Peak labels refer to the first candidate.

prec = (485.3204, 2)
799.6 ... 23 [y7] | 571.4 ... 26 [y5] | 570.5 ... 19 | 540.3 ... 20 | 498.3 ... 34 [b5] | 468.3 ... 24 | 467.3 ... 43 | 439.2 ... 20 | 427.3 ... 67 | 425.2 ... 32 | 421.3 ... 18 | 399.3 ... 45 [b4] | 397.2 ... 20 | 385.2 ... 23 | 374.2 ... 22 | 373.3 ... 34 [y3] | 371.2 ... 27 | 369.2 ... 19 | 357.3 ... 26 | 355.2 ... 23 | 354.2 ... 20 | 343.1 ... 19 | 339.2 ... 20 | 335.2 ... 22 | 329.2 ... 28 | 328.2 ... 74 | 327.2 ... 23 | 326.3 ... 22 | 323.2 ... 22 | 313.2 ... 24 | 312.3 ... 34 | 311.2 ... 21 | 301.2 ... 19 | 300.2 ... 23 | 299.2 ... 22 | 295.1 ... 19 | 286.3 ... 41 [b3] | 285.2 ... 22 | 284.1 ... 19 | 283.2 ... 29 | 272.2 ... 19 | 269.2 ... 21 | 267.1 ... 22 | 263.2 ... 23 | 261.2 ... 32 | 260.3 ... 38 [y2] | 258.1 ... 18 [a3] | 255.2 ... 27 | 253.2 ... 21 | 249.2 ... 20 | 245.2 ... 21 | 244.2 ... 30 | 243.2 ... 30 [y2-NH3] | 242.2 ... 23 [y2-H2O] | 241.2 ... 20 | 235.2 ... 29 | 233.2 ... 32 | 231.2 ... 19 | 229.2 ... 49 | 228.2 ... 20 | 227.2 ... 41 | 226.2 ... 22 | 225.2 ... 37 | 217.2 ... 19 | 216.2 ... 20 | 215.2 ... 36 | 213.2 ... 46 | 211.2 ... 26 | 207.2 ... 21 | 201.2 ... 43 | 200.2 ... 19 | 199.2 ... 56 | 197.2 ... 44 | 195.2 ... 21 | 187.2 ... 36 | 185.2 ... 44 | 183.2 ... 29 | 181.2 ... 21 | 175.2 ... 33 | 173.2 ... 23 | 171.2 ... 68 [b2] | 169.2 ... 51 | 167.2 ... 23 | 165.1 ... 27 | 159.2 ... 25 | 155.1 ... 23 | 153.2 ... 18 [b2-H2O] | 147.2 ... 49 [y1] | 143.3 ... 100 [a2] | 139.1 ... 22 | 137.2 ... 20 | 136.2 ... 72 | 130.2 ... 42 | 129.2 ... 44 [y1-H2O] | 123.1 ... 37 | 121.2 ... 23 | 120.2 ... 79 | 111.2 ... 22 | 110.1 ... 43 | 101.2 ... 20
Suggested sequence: VADIVVILK (0.99)
Formula: C46H84N10O12 | Precursor mass error: -0.8 ppm | Share of listed intensity explained: 19% | Bonds covered: 7 of 8 | Protein match: Interleukin enhancer-binding factor 2 homolog isoform X1 (552452, A0A7M7GNT1) | Protein positions: 127-135 | Measured neutral mass: 968.626 Da | Residues the ladder does not order: V1-A2

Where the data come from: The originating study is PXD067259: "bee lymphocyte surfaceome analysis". Source organism: Apis mellifera. The sample: material: hemocytes; extract: cell-surface tryptic shaving peptides. Digest: trypsin. MS/MS on Orbitrap Exploris 240, fragmentation by HCD. Fragment masses are of low resolution, good to about 0.5 m/z.